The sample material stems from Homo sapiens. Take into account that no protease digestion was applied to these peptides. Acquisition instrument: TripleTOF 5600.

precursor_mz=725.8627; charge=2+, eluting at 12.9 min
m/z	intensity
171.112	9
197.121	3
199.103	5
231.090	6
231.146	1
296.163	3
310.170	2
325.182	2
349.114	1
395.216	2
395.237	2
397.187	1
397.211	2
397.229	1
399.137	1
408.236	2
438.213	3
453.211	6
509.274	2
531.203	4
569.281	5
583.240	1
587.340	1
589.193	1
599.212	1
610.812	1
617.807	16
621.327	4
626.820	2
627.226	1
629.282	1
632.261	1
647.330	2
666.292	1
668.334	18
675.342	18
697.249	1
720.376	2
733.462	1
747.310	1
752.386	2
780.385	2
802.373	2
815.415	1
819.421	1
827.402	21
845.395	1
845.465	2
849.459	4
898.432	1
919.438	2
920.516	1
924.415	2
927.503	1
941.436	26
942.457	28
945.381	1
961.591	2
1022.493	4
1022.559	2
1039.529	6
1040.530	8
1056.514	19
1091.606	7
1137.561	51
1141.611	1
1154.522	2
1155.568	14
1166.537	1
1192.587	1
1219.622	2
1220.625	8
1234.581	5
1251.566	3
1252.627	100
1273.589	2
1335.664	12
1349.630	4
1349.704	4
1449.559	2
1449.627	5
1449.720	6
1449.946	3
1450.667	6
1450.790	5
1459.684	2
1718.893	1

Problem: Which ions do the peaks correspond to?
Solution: y2 = 231.090; y7 = 845.395; y8 = 942.457; y9 = 1056.514; y10 = 1155.568; y11 = 1252.627; y11^2 = 626.820; y12 = 1349.704; y12^2 = 675.342; b2 = 199.103; b3 = 296.163; b4 = 395.237; b5 = 509.274; b8 = 849.459; b10 = 1091.606; b11 = 1220.625; b11^2 = 610.812; b12 = 1335.664; b12^2 = 668.334; y7-H2O = 827.402; y8-H2O = 924.415; y10-H2O = 1137.561; y10-H2O^2 = 569.281; y11-H2O = 1234.581; y11-H2O^2 = 617.807; a2 = 171.112

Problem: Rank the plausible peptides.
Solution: TPPVNPSREIEDP
Reliability: very high, 99%

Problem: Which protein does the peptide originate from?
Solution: Calnexin (CANX, P27824), residues 267 to 279.